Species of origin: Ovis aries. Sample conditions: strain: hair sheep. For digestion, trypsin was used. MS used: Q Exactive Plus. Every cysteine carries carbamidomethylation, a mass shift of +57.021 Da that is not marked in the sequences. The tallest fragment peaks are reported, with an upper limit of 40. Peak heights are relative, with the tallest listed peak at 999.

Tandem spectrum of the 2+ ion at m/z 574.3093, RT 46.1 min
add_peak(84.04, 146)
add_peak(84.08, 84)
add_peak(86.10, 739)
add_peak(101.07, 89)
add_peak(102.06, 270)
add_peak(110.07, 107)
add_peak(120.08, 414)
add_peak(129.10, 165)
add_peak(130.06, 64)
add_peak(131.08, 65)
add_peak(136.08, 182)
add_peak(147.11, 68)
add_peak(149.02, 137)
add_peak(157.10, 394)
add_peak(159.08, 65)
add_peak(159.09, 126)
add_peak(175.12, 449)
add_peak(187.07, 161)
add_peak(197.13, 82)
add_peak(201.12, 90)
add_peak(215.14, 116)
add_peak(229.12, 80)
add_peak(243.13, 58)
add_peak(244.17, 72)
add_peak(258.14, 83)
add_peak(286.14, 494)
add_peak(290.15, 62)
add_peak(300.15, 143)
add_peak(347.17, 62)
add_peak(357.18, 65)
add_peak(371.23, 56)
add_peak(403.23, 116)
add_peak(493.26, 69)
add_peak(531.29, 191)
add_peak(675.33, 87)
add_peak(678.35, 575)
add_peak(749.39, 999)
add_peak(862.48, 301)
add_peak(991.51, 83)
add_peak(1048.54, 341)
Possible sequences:
1) VGEIAFQLDR (near certain, 99%)
Formula: C51H82N14O16 | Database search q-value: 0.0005 | Precursor neutral mass: 1146.604 Da | Peptide ends: one end was not made by the enzyme | Stretches of unproven order: none
Annotated peaks: {"Imm-E-H2O": 84.04, "Imm-L/I": 86.10, "Imm-Q": 101.07, "Imm-E": 102.06, "Imm-F": 120.08, "a2": 129.10, "b2": 157.10, "internal-GE-CO": 159.08, "y1": 175.12, "internal-GE": 187.07, "internal-LD-CO": 201.12, "internal-EI-CO": 215.14, "internal-LD": 229.12, "internal-EI": 243.13, "a3": 258.14, "b3": 286.14, "y2": 290.15, "internal-GEI": 300.15, "internal-AFQ": 347.17, "internal-QLD": 357.18, "y3": 403.23, "y4": 531.29, "y5": 678.35, "y6": 749.39, "y7": 862.48, "y8": 991.51, "y9": 1048.54}